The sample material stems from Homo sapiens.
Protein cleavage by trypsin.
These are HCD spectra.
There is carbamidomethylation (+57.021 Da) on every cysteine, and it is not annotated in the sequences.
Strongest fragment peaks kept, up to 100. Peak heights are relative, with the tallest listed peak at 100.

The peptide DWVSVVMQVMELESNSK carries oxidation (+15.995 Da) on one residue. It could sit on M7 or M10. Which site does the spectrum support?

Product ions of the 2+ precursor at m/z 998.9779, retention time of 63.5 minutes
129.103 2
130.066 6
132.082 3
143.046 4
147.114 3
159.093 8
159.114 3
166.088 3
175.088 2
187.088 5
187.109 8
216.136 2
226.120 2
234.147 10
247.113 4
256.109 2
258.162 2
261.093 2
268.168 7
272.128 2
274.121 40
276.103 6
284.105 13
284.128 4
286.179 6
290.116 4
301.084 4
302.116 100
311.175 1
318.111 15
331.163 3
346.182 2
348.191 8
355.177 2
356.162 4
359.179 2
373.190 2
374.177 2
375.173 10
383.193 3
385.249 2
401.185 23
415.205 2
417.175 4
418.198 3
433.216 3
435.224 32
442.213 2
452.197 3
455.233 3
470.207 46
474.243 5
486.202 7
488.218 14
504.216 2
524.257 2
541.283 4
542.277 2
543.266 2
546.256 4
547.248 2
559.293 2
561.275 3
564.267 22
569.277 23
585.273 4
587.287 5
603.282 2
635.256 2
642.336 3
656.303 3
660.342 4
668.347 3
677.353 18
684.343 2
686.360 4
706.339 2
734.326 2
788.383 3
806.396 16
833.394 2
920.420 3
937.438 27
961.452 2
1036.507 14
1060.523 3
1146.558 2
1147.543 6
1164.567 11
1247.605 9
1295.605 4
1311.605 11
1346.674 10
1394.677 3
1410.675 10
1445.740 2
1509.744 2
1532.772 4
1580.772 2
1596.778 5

The modified residue is M7: DWVSVVM[Oxidation]QVMELESNSK. Agreement with y(8) at 937.438, y(9) at 1036.507 and y(10) at 1164.567 is found for M7 but not for M10.

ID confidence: 99%
Fragment assignments:
m/z 147.11: y(1)
m/z 234.15: y(2)
m/z 348.19: y(3)
m/z 435.22: y(4)
m/z 564.27: y(5)
m/z 677.35: y(6)
m/z 806.40: y(7)
m/z 937.44: y(8)
m/z 1036.51: y(9)
m/z 1164.57: y(10)
m/z 1311.61: y(11)
m/z 656.30: y(11) 2+
m/z 1410.68: y(12)
m/z 1509.74: y(13)
m/z 1596.78: y(14)
m/z 302.12: b(2)
m/z 401.19: b(3)
m/z 488.22: b(4)
m/z 587.29: b(5)
m/z 686.36: b(6)
m/z 833.39: b(7)
m/z 961.45: b(8)
m/z 1060.52: b(9)
m/z 129.10: y(1)-H2O
m/z 216.14: y(2)-H2O
m/z 331.16: y(3)-NH3
m/z 418.20: y(4)-NH3
m/z 546.26: y(5)-H2O
m/z 788.38: y(7)-H2O
m/z 920.42: y(8)-NH3
m/z 1146.56: y(10)-H2O
m/z 1147.54: y(10)-NH3
m/z 1247.61: y(11)-CH4SO
m/z 1346.67: y(12)-CH4SO
m/z 1445.74: y(13)-CH4SO
m/z 1532.77: y(14)-CH4SO
m/z 284.11: b(2)-H2O
m/z 470.21: b(4)-H2O
m/z 569.28: b(5)-H2O
m/z 668.35: b(6)-H2O
m/z 274.12: a(2)
m/z 373.19: a(3)
m/z 559.29: a(5)
m/z 159.11: internal-VS-CO
m/z 187.11: internal-VS
m/z 247.11: internal-VM[Oxidation]
m/z 261.09: internal-ME
m/z 268.17: internal-VSV-H2O
m/z 276.10: internal-M[Oxidation]Q
m/z 286.18: internal-VSV
m/z 346.18: internal-VVM[Oxidation]
m/z 359.18: internal-QVM
m/z 374.18: internal-MEL
m/z 375.17: internal-VM[Oxidation]Q
m/z 385.25: internal-VSVV
m/z 433.22: internal-SVVM[Oxidation]
m/z 474.24: internal-VVM[Oxidation]Q
m/z 159.09: imm(W)